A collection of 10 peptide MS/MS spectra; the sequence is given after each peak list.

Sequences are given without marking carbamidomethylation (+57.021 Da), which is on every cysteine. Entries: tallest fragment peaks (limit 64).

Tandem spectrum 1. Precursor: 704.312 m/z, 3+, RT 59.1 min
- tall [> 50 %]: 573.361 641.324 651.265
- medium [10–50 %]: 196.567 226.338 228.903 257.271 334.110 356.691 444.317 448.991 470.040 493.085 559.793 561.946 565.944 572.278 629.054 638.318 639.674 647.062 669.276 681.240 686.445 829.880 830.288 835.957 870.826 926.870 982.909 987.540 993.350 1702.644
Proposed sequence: GTYMDMMYMDDAIEAIIK - 0.90
Protein match: Uncharacterized epimerase/dehydratase SAV0553 (SAV0553, Q99W56) | Position in protein: 207-224 | Organism: Staphylococcus aureus | Stretches of unproven order: G1-M4, D5-M7, D10-A12, A15-K18
Ion assignments: 444.317 y4+, 559.793 y10++, 573.361 y5+, 641.324 y11++, 681.240 b6-H2O+, 686.445 y6+, 829.880 y14++, 830.288 b7+, 987.540 y9+, 993.350 b8+

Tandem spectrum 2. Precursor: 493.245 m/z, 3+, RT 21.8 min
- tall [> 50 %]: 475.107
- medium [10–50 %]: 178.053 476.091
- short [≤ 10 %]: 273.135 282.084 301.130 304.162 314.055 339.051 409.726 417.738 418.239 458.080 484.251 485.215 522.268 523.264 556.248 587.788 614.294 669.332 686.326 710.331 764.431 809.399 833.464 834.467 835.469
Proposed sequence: HIDGVMGVIHDER - 0.90
Protein match: PTS system MurNAc-GlcNAc-specific EIIBC component (SAV0192, Q99X29) | Position in protein: 48-60 | Organism: Staphylococcus aureus | Stretches of unproven order: H1-I2, D3-V5, M6-G7, H10-D11, E12-R13
Ion assignments: 304.162 y2+, 522.268 b5+, 556.248 y4+, 587.788 b11++, 614.294 y11++, 669.332 y5+, 710.331 b7+, 809.399 b8+

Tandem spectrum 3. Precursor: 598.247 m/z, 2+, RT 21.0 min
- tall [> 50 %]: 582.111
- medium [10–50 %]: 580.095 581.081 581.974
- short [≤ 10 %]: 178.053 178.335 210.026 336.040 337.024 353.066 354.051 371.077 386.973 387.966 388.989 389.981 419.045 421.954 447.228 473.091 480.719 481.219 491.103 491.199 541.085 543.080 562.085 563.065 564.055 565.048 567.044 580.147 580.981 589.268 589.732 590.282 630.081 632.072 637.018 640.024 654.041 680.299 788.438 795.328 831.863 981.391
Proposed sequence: DVGEDFDNER - 0.90
Protein match: 4,4'-diapophytoene synthase (crtM, Q99R75) | Position in protein: 172-181 | Organism: Staphylococcus aureus | Stretches of unproven order: D1-V2, G3-E4, F6-R10
Ion assignments: 491.199 y8++, 589.732 precursor-NH3++, 680.299 y5+, 795.328 y6+, 981.391 y8+

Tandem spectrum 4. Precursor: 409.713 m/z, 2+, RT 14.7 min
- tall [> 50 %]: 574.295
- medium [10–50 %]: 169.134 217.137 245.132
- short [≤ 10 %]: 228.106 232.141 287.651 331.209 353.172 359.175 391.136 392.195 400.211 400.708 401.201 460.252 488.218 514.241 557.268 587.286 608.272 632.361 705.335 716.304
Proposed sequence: LMNEVGR - 0.99
Protein match: Xanthine phosphoribosyltransferase (xpt, Q99WJ1) | Position in protein: 34-40 | Organism: Staphylococcus aureus | Stretches of unproven order: G6-R7
Ion assignments: 217.137 a2+, 232.141 y2+, 245.132 b2+, 287.651 y5++, 331.209 y3+, 353.172 y6++, 359.175 b3+, 400.708 precursor-H2O++, 401.201 precursor-NH3++, 460.252 y4+, 488.218 b4+, 557.268 y5-NH3+, 574.295 y5+, 587.286 b5+, 705.335 y6+

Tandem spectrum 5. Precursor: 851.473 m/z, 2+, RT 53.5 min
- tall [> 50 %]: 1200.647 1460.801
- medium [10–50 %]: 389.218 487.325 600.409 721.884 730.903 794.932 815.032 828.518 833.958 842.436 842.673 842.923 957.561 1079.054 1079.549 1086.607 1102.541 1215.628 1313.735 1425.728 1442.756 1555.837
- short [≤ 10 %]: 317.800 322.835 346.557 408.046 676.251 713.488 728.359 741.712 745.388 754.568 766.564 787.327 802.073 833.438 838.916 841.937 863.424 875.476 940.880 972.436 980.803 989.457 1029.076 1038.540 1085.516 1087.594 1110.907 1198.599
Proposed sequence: IQFLNEEDLINLIK - 0.99
Protein match: ATP-dependent helicase (dnaQ, A0A068DYF6) | Position in protein: 296-309 | Organism: Staphylococcus aureus | Stretches of unproven order: N11-L12
Ion assignments: 389.218 b3+, 487.325 y4+, 600.409 y5+, 713.488 y6+, 728.359 b6-NH3+, 730.903 y12++, 745.388 b6+, 794.932 y13++, 828.518 y7+, 957.561 y8+, 972.436 b8-NH3+, 989.457 b8+, 1085.516 b9-NH3+, 1086.607 y9+, 1102.541 b9+, 1198.599 b10-NH3+, 1200.647 y10+, 1215.628 b10+, 1313.735 y11+, 1425.728 b12-NH3+, 1442.756 b12+, 1460.801 y12+, 1555.837 b13+

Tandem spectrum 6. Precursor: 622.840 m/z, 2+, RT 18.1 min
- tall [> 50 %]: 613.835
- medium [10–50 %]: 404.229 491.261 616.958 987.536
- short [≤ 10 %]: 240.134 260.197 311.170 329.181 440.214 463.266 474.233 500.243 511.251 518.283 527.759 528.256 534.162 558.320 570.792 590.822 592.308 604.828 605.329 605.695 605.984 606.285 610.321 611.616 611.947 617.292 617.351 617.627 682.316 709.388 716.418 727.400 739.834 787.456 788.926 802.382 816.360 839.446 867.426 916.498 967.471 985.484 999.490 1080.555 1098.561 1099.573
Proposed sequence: EKAEAVVEEIK - 0.99
Protein match: 3-oxoacyl-[acyl-carrier-protein] reductase FabG (fabG, P0A0H9) | Position in protein: 40-50 | Organism: Staphylococcus aureus | Stretches of unproven order: none
Ion assignments: 240.134 b2-H2O+, 260.197 y2+, 311.170 b3-H2O+, 329.181 b3+, 440.214 b4-H2O+, 511.251 b5-H2O+, 518.283 y4+, 558.320 y10++, 610.321 b6-H2O+, 613.835 precursor-H2O++, 617.351 y5+, 709.388 b7-H2O+, 716.418 y6+, 727.400 b7+, 787.456 y7+, 916.498 y8+, 967.471 b9-H2O+, 985.484 b9+, 987.536 y9+, 1080.555 b10-H2O+, 1098.561 b10+, 1099.573 b10+ M+1

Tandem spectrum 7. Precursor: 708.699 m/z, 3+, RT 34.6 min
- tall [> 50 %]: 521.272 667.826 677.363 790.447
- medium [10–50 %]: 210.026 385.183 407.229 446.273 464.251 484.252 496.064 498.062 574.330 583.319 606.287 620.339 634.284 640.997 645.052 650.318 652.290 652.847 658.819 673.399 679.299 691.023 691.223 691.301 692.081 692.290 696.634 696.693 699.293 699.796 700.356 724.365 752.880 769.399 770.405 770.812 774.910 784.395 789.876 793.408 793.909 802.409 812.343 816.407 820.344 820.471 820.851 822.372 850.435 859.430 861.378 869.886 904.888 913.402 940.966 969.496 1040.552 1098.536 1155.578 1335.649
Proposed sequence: VSTTSTGSVTLDNALGVGGYPK - 0.90
Stretches of unproven order: V1-S2, T3-V9, T10-A14, Y20-K22
Ion assignments: 407.229 y3+, 464.251 y4+, 521.272 y5+, 620.339 y6+, 652.847 y13++, 677.363 y7+, 790.447 y8+, 969.496 y20++

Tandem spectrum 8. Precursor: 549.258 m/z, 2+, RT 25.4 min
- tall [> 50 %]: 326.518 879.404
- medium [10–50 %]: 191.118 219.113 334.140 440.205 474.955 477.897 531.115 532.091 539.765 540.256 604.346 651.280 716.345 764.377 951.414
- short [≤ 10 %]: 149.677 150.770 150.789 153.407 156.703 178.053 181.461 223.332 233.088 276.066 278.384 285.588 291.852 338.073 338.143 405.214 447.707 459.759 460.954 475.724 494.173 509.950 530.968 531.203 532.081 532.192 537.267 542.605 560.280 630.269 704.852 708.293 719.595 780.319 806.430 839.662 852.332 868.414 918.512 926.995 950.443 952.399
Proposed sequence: FADCPNFVK - 0.99
Stretches of unproven order: P5-F7, V8-K9
Ion assignments: 191.118 a2+, 219.113 b2+, 334.140 b3+, 440.205 y7++, 475.724 y8++, 494.173 b4+, 540.256 precursor-H2O++, 604.346 y5+, 764.377 y6+, 852.332 b7+, 879.404 y7+, 950.443 y8+

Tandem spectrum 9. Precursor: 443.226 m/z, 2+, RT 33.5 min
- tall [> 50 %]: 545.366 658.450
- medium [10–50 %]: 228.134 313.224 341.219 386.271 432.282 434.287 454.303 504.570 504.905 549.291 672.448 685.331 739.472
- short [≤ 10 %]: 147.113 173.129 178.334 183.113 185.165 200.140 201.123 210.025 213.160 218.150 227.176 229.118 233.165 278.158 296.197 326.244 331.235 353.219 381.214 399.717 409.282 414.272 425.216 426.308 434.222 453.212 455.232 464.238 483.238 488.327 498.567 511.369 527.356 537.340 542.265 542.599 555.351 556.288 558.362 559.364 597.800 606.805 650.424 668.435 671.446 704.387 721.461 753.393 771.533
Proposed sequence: SLESFFR - 0.90
Stretches of unproven order: S4-R7
Ion assignments: 173.129 a2+, 183.113 b2-H2O+, 201.123 b2+, 399.717 y6++, 434.222 precursor-H2O++, 556.288 y4+, 685.331 y5+

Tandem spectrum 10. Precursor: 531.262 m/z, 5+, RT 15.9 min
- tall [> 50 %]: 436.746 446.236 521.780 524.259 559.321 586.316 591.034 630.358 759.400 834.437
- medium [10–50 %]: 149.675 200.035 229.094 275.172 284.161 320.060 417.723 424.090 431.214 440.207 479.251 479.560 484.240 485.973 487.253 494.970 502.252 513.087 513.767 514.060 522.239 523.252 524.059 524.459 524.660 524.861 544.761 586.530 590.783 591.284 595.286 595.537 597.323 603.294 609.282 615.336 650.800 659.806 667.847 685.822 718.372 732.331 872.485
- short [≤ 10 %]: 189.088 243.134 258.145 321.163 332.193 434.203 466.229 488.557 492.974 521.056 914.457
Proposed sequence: HAVLHDEQTGETYTPLHHVPDQK - 0.90
Stretches of unproven order: H1-G10, Y13-H18, P20-D21, Q22-K23
Ion assignments: 258.145 y2-NH3+, 275.172 y2+, 440.207 b12+++, 479.251 y12+++, 487.253 y4+, 544.761 b10++, 586.316 y5+, 609.282 b11++, 650.800 b12-H2O++, 659.806 b12++, 667.847 y11++, 718.372 y12++, 732.331 b13-H2O++

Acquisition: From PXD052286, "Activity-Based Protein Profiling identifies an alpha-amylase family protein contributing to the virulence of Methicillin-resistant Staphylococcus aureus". The origin of the sample is Staphylococcus aureus. Live cells labelled with biotinylated probes (2 µM) or DMSO, lysed in RIPA, streptavidin enrichment, on-bead trypsin digestion, C18 cleanup; nanoLC C18 60 min gradient, Orbitrap Exploris 480 DDA Top20; Proteome Discoverer 2.5. Experimental condition: strain: USA300 JE2; material: cells; medium: tryptic soy agar with 100 mM MgCl2; time: 24 h growth; extract: streptavidin enrichment of probe-labelled proteins. The proteins underwent trypsin digestion. The fragmentation method was CID.